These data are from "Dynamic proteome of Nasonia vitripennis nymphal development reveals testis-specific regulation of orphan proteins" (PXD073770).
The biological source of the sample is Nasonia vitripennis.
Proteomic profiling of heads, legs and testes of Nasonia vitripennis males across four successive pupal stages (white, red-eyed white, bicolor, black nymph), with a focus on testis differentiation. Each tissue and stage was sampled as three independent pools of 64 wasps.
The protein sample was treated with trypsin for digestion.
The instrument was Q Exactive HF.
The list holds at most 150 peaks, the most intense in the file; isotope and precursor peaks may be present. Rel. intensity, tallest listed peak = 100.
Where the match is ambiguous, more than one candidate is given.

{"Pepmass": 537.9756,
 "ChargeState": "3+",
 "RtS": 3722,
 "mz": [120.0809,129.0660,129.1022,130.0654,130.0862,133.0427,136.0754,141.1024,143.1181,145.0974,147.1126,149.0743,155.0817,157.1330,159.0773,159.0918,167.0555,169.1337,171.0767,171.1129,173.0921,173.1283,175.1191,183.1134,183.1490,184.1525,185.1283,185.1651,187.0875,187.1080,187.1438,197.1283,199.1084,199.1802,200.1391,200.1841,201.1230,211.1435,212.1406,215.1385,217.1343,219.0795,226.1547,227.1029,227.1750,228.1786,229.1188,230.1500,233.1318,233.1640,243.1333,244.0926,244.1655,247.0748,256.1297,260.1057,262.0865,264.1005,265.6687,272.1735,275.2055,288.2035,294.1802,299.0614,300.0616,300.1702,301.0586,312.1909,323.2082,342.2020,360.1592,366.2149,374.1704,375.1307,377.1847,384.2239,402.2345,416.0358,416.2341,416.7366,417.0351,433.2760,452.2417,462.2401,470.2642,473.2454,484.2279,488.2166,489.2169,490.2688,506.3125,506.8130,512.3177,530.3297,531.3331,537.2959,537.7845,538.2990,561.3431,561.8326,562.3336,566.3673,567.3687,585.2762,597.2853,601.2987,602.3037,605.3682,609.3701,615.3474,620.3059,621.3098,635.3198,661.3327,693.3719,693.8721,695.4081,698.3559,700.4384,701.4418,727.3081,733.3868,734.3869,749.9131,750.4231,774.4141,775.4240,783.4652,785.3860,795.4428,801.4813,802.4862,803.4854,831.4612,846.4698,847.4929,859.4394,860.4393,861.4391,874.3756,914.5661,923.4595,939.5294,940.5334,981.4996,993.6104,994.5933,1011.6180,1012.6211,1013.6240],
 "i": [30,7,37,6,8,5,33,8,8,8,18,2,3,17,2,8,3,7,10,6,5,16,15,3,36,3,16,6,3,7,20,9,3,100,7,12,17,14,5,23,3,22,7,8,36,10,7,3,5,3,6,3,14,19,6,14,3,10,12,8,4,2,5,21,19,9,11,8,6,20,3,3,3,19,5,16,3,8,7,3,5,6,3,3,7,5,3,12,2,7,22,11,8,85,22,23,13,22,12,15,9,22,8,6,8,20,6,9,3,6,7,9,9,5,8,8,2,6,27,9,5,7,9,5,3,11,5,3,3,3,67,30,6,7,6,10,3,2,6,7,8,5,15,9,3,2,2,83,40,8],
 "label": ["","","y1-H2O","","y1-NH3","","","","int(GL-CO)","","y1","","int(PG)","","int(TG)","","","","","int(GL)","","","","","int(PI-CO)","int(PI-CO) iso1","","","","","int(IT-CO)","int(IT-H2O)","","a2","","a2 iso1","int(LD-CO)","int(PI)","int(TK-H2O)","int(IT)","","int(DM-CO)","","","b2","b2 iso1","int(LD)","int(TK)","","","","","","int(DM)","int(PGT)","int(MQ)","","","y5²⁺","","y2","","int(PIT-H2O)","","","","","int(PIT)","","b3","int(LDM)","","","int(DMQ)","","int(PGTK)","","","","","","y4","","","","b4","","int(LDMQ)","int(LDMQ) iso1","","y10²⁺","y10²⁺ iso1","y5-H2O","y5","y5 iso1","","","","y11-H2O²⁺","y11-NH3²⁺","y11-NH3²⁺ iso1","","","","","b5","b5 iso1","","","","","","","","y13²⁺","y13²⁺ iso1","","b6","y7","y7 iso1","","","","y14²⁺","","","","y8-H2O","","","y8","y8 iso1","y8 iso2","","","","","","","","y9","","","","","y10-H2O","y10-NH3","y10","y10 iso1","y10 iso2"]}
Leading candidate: LLDMQPITGLPGTKK
P(correct): 99%
Mods: none; Calculated monoisotopic mass: 1610.9066 Da; Explained intensity: 61%; Bond coverage: 12 of 14; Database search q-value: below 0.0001; Source protein: Cytochrome c oxidase subunit 4 (100117406, A0A7M7QN29); Residues: 153-167; Measured neutral mass: 1610.905 Da; Residues the ladder does not order: G9-L10, G12-T13